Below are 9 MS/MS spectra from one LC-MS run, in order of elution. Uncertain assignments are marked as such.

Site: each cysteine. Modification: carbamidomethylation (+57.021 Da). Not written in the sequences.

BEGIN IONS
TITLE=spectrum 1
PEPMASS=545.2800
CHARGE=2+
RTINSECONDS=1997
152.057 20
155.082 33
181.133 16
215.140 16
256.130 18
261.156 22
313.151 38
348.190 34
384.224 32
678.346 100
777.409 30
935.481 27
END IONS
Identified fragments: b2 at 155.082; b3 at 256.130; y2 at 261.156; b4 at 313.151; y3 at 348.190; y7 at 678.346; y8 at 777.409; y10 at 935.481
Candidate: GPTGVSGSVSNK
Conf.: firm
Competing matches: -

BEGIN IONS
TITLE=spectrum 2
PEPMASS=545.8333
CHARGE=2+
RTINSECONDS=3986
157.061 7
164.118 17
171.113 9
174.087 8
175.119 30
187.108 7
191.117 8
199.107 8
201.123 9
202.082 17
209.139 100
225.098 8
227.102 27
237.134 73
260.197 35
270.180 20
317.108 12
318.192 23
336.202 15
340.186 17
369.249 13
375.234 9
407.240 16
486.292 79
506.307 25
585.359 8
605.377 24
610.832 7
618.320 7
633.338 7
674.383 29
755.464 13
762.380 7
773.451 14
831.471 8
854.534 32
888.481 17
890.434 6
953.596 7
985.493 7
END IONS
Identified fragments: int. VA at 171.113; int. PE-CO at 199.107; a2 at 209.139; int. PE at 227.102; b2 at 237.134; y2 at 260.197; int. VVA at 270.180; b3-H2O at 318.192; b3 at 336.202; int. PEI at 340.186; int. VVAV at 369.249; b4 at 407.240; y4 at 486.292; b5 at 506.307; y5 at 585.359; b6 at 605.377; y7 at 755.464; b8 at 831.471; y8 at 854.534; y9 at 953.596
Candidate: HVVAVVPEIK
Conf.: firm
Competing matches: -
Looks chimeric with: NSDVEGISIR, charge 2, m/z 545.28; its peaks: y1 at 175.119; b2 at 202.082; b3 at 317.108; y3 at 375.234; y6 at 674.383; y7 at 773.451; y8 at 888.481

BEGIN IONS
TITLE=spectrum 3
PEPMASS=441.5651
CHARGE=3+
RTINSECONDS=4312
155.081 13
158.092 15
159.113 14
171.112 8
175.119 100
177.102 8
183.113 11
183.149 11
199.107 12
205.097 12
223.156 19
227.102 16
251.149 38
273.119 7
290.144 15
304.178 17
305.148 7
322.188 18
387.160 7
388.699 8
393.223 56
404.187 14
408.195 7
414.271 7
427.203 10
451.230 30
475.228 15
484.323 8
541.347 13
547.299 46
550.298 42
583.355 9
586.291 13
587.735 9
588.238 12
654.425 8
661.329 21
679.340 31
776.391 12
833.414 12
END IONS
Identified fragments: int. PG at 155.081; y1-NH3 at 158.092; y1 at 175.119; int. PE-CO at 199.107; a2 at 223.156; int. PE at 227.102; b2 at 251.149; b3-H2O at 304.178; b3 at 322.188; y6²⁺ at 388.699; b4 at 393.223; y3 at 451.230; b6 at 547.299; y4 at 550.298; y5-H2O at 661.329; y5 at 679.340; y6 at 776.391; y7 at 833.414
Candidate: HLAAPGPEVFER
Conf.: firm
Competing matches: -

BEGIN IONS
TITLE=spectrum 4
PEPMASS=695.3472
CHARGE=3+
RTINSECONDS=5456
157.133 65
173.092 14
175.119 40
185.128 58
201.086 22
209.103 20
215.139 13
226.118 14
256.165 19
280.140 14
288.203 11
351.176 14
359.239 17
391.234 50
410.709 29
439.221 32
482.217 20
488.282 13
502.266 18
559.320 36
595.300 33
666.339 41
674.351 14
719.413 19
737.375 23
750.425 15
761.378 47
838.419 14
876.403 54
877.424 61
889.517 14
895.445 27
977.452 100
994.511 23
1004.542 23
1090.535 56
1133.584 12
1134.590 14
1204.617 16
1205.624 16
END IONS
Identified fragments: int. LA-CO at 157.133; int. AT at 173.092; y1 at 175.119; int. LA at 185.128; int. AE at 201.086; b2 at 209.103; int. IT at 215.139; int. LAA at 256.165; b3 at 280.140; y2 at 288.203; b4 at 351.176; y3 at 359.239; b9-H2O²⁺ at 410.709; b10-H2O²⁺ at 439.221; b5 at 482.217; y4 at 488.282; y5 at 559.320; b6 at 595.300; b7 at 666.339; y6 at 674.351; b8 at 737.375; y7 at 761.378; b9 at 838.419; y8 at 876.403; b10 at 895.445; y9 at 977.452; b11 at 994.511; y10 at 1090.535
Candidate: AHAAMLAATGVITDSDAEAIR
Conf.: good
Competing matches: -

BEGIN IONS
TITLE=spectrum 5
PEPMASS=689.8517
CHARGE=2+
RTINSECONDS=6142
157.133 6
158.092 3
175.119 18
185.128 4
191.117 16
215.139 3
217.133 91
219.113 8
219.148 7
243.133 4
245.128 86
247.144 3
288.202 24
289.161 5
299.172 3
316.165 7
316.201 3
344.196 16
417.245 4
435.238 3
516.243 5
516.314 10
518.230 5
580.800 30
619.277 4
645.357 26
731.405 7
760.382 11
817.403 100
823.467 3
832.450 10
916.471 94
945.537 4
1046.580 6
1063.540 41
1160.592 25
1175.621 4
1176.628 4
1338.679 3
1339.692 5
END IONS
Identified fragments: y1-NH3 at 158.092; y1 at 175.119; a2 at 191.117; int. EL-CO at 215.139; int. PF-CO at 217.133; b2 at 219.113; int. FV-CO at 219.148; int. EL at 243.133; int. PF at 245.128; int. FV at 247.144; y2 at 288.202; b3 at 316.165; int. PFV at 344.196; y3 at 417.245; int. PFVGD at 516.243; y4 at 516.314; y10²⁺ at 580.800; y5 at 645.357; y6 at 760.382; y7 at 817.403; y8 at 916.471; y9 at 1063.540; y10 at 1160.592
Candidate: FAPFVGDEVELR
Conf.: firm
Competing matches: -
Looks chimeric with: LAQGLLEYETLTGEEIKR, charge 3, m/z 688.37; its peaks: b2 at 185.128; y6 at 731.405; y7 at 832.450; y8 at 945.537; y9 at 1046.580; y10 at 1175.621; y11 at 1338.679

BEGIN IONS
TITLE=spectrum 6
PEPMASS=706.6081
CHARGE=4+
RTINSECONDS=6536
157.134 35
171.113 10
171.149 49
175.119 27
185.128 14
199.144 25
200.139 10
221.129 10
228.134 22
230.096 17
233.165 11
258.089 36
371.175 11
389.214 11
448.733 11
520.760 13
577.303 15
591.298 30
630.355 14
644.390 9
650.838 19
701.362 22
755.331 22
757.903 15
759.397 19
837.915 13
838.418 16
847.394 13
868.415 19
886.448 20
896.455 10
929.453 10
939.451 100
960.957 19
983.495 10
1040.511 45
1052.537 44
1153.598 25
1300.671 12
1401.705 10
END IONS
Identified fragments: a2 at 157.134; int. LG at 171.113; y1 at 175.119; b2 at 185.128; int. PC-CO at 230.096; int. PC at 258.089; int. LPC at 371.175; y3 at 389.214; y7²⁺ at 448.733; y9²⁺ at 520.760; y10²⁺ at 577.303; y15³⁺ at 591.298; y5 at 630.355; y11²⁺ at 650.838; y12²⁺ at 701.362; y13²⁺ at 757.903; y6 at 759.397; y14²⁺ at 837.915; y14²⁺ iso1 at 838.418; y15²⁺ at 886.448; y7 at 896.455; b9 at 939.451; y8 at 983.495; y9 at 1040.511; b10 at 1052.537; y10 at 1153.598; y11 at 1300.671; y12 at 1401.705
Candidate: ALSDRPSPDLPCLTFLGSHEQIVDR
Conf.: firm
Competing matches: -

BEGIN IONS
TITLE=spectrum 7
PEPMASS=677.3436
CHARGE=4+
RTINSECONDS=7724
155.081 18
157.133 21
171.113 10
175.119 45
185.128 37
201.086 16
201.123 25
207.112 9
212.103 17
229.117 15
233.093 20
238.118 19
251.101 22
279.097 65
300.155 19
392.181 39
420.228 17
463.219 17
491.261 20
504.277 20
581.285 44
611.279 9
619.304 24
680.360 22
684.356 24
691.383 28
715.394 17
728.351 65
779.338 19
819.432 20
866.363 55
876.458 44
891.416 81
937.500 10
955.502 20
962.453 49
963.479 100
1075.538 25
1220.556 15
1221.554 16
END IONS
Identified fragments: y1 at 175.119; y4 at 504.277; y5 at 619.304; b7-H2O at 680.360; y6 at 779.338; y7 at 866.363; y11 at 1220.556; y11 iso1 at 1221.554
Candidate: SPEAITVLAGTITMTPGTVSCDLSER
Conf.: tentative
Competing matches: -
Looks chimeric with: LAAEEGILTGISGGASLAAAMK, charge 3, m/z 677.70; its peaks: b2 at 185.128; y4 at 420.228; y5 at 491.261; b7 at 684.356; y7 at 691.383; y9 at 819.432; y10 at 876.458; b10 at 955.502

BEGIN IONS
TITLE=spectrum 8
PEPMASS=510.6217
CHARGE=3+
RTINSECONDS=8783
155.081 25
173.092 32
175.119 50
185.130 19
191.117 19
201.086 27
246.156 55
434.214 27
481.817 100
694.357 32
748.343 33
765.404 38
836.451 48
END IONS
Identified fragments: int. GP at 155.081; a2 at 173.092; y1 at 175.119; b2 at 201.086; y3 at 434.214; y5 at 694.357; y6 at 765.404; y7 at 836.451
Candidate: AELGPLIAAFLQMR
Conf.: good
Competing matches: -

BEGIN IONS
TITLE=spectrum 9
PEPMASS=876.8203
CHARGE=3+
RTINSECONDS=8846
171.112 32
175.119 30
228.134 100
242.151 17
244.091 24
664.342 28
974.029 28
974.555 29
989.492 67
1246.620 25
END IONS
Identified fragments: b2 at 171.112; y1 at 175.119; b3 at 228.134; int. AGL at 242.151; int. DQ at 244.091; y6 at 664.342; b19-NH3²⁺ at 974.555; y9 at 989.492; y11 at 1246.620
Candidate: VAGLDQVAGVFVLLEKPLDFGAVDR
Conf.: good
Competing matches: -

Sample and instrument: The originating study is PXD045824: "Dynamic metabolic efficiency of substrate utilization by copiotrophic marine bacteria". Species in the dataset: Alteromonas macleodii and Ruegeria pomeroyi DSS-3. Protein extracts, tryptic digest; trap and C18 Reprosil-Gold nanoLC column, 190 min formic acid/acetonitrile gradient; Orbitrap Fusion, orbitrap MS1 at 240000 resolution, data-dependent ion-trap MS/MS, label-free. Recorded for this sample: strain: DSS-3; material: cells; medium: acetate. The protein sample was treated with trypsin for digestion. Acquisition was done on Orbitrap Fusion.